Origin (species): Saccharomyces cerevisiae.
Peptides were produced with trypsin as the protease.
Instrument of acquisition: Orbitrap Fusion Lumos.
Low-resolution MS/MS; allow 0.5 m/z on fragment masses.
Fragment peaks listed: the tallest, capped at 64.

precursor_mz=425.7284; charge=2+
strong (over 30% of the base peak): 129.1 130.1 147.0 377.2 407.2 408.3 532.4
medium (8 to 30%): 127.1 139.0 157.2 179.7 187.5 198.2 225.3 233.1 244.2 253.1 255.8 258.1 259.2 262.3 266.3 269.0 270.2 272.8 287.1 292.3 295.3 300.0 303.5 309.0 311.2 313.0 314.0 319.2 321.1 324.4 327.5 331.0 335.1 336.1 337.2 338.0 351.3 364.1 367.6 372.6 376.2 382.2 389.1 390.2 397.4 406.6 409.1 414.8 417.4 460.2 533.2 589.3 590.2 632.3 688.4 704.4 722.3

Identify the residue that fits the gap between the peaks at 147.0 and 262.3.
Spacing 115.3 -> aspartate (D), residue mass 115.0.

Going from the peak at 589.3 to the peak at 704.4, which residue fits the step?
Observed difference: 115.1. Matching residue: aspartate (D). Residue mass: 115.0.

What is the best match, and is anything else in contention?
RIFDGDK
Confidence: fairly confident

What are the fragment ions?
a1 (129.1) | y1 (147.0) | y2 (262.3) | b2 (270.2) | y3 (319.2) | b4 (532.4) | b5 (589.3) | b6 (704.4)

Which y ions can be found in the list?
y1, y2 and y3.